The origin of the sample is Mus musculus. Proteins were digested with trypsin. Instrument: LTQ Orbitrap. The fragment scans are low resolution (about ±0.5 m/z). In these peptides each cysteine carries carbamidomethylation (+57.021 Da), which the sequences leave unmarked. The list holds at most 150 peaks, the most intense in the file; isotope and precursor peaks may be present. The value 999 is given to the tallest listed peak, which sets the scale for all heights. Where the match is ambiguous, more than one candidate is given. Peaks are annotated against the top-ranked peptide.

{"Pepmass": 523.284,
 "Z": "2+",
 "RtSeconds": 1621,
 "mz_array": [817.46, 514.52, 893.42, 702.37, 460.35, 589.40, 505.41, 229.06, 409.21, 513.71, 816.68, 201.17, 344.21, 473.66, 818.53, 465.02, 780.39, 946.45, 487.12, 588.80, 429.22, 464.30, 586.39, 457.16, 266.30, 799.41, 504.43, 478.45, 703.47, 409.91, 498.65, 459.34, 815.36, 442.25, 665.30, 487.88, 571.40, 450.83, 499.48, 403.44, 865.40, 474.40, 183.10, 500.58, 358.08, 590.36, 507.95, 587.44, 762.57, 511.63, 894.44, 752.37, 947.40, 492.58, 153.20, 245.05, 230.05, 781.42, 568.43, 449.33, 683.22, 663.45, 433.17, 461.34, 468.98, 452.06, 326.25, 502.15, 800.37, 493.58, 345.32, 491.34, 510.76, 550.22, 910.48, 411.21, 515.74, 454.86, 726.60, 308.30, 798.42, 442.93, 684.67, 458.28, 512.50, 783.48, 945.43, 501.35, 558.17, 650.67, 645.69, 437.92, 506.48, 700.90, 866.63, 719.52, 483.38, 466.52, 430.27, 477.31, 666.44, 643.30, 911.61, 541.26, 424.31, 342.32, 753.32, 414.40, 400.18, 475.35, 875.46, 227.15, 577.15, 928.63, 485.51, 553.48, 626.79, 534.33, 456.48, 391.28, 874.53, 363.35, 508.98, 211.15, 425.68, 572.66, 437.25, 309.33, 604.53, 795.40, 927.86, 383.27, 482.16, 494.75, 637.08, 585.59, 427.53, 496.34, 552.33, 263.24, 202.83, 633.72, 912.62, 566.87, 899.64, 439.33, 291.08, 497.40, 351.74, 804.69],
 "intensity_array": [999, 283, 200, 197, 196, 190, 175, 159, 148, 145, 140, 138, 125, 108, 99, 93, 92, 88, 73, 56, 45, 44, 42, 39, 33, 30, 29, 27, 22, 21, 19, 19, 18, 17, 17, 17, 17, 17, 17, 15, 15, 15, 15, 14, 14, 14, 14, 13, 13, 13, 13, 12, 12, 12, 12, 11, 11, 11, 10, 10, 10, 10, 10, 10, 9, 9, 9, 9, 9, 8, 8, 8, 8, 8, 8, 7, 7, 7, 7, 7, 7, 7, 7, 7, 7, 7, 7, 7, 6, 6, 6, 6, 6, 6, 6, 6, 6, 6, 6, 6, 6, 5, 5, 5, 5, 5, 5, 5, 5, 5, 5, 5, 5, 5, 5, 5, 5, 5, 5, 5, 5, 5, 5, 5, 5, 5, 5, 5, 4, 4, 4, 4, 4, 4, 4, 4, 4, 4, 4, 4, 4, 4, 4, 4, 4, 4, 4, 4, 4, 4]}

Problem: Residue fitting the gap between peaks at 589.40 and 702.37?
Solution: Subtraction gives 112.97, which matches the residue mass of leucine or isoleucine (L/I) (113.08).

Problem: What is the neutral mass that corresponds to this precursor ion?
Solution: In daltons, 1044.553, from (m/z − 1.00728) × 2.

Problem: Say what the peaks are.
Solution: 266.30 (y2); 460.35 (y4); 589.40 (y5); 702.37 (y6); 817.46 (y7); 409.21 (y7++); 946.45 (y8); 473.66 (y8++); 229.06 (b2); 344.21 (b3); 457.16 (b4); 586.39 (b5); 780.39 (b7); 893.42 (b8); 799.41 (y7-H2O); 465.02 (y8-H2O++); 201.17 (a2); 429.22 (a4); 514.52 (p-H2O++); 458.28 (b4 M+1); 461.34 (y4 M+1); 587.44 (b5 M+1); 590.36 (y5 M+1); 703.47 (y6 M+1); 781.42 (b7 M+1); 800.37 (y7-H2O M+1); 818.53 (y7 M+1); 894.44 (b8 M+1); 947.40 (y8 M+1)

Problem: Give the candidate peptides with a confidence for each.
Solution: {"VEDLEGHIK(+6)": "confident"}

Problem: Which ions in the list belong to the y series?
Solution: y2, y4, y5, y6, y7 and y8.

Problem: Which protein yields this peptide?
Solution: Early endosome antigen 1 (Eea1, Q8BL66), residues 725 to 733.